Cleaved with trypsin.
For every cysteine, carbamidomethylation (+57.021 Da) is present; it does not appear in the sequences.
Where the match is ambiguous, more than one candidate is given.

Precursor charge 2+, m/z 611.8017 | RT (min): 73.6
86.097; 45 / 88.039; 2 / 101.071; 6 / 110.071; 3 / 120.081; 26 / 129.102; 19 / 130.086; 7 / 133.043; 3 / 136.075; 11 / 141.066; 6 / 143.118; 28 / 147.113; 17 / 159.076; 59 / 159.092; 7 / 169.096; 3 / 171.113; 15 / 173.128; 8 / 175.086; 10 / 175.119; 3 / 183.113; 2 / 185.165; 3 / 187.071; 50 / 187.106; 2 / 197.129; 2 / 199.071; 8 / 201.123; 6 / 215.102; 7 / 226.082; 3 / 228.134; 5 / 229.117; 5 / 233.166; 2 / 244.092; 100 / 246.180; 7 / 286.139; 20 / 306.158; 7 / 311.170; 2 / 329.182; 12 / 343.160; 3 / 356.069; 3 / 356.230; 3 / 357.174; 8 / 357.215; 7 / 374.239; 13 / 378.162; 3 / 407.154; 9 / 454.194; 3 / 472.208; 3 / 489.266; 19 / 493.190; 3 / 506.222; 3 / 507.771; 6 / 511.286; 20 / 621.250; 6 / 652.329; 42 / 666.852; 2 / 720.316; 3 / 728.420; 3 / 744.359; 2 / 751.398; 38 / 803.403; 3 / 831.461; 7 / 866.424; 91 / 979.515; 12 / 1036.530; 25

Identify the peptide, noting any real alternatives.
DAGLDVYDQVK 99%

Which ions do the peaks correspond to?
m/z 147.113: y1 +K
m/z 246.180: y2 +V
m/z 374.239: y3 +Q
m/z 489.266: y4 +D
m/z 652.329: y5 +Y
m/z 751.398: y6 +V
m/z 866.424: y7 +D
m/z 979.515: y8 +L
m/z 1036.530: y9 +G
m/z 187.071: b2 +DA
m/z 244.092: b3 +G
m/z 357.174: b4 +L
m/z 472.208: b5 +D
m/z 129.102: y1-18
m/z 130.086: y1-17
m/z 356.230: y3-18
m/z 357.215: y3-17
m/z 226.082: b3-18
m/z 454.194: b5-18
m/z 88.039: a1
m/z 159.076: a2
m/z 329.182: a4
m/z 143.118: int(GL-28)
m/z 171.113: int(GL)
m/z 187.106: int(DV-28)
m/z 201.123: int(LD-28)
m/z 215.102: int(DV)
m/z 228.134: int(QV)
m/z 229.117: int(LD)
m/z 286.139: int(GLD)
m/z 343.160: int(DQV)
m/z 378.162: int(DVY)
m/z 407.154: int(YDQ)
m/z 493.190: int(DVYD)
m/z 506.222: int(VYDQ)
m/z 86.097: imm(L/I)
m/z 101.071: imm(Q)
m/z 136.075: imm(Y)

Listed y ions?
y1, y2, y3, y4, y5, y6, y7, y8 and y9.

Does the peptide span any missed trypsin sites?
Count: 0.

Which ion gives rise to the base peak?
That peak, m/z 244.092, is b3: the first 3 residues (DAG), charge 1+.

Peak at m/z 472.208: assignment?
The peak at m/z 472.208 is assigned to b5, which represents the first 5 residues (DAGLD), charge 1+.